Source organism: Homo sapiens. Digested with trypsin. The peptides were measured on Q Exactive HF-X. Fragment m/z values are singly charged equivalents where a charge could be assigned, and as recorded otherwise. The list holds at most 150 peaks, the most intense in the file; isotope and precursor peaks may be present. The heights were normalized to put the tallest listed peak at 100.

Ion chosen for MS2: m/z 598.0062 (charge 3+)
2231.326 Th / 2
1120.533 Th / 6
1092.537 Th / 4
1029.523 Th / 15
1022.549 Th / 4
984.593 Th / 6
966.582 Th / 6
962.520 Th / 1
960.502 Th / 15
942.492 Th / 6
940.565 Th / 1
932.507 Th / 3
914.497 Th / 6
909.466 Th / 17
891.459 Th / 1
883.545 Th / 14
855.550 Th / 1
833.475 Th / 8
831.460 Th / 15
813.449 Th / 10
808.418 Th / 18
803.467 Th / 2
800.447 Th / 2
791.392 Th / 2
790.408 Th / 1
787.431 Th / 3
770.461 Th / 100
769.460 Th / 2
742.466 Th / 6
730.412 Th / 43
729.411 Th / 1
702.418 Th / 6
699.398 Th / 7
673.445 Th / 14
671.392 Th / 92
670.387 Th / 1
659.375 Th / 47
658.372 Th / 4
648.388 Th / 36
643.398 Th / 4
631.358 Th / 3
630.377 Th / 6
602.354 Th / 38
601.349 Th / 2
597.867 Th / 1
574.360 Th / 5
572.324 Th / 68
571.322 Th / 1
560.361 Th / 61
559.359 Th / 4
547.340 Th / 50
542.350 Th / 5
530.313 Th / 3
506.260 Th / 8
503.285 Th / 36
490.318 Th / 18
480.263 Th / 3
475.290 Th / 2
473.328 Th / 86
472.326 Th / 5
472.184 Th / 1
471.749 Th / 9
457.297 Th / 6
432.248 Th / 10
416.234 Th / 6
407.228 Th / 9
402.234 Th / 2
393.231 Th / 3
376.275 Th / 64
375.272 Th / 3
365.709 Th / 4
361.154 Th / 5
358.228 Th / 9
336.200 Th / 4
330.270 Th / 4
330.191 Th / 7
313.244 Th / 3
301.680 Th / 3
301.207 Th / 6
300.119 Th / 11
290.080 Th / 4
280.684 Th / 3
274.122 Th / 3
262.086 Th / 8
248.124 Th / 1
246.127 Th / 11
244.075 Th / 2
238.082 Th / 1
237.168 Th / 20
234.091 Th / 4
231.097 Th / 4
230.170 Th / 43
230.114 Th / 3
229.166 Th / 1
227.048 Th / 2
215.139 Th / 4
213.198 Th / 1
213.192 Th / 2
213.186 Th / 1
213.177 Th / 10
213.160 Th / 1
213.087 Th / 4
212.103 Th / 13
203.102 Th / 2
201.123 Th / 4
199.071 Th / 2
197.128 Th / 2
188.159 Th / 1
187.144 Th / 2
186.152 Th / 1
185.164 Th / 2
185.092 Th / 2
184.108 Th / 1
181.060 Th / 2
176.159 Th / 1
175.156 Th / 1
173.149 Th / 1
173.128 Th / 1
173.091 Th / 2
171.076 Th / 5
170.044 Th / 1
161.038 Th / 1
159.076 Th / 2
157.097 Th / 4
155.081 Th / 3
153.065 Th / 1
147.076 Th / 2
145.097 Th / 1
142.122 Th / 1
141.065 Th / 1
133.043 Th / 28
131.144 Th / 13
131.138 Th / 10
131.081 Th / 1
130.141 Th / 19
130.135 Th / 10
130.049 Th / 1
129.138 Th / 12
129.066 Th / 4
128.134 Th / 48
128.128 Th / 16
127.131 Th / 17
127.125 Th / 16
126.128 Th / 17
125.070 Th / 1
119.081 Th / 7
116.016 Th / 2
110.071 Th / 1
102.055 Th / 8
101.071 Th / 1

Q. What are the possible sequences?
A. [+229.1629]-QVDVVITC[+57.0215]TGNK[+229.1629] [very high, 99%]

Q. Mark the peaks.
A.
101.071,immonium Q
126.128,tag reporter
127.125,tag reporter
127.131,tag reporter
128.128,tag reporter
128.134,tag reporter
129.138,tag reporter
130.135,tag reporter
130.141,tag reporter
131.138,tag reporter
131.144,tag reporter
133.043,immonium C(cam)
230.170,tag ion
358.228,b1
376.275,y1
457.297,b2
490.318,y2
530.313,y3-NH3
547.340,y3
572.324,b3
630.377,y4-H2O
631.358,y4-NH3
643.398,a4
648.388,y4
671.392,b4
742.466,a5
770.461,b5
790.408,y5-H2O
791.392,y5-NH3
808.418,y5
855.550,a6
883.545,b6
891.459,y6-H2O
909.466,y6
966.582,b7-H2O
984.593,b7
1022.549,y7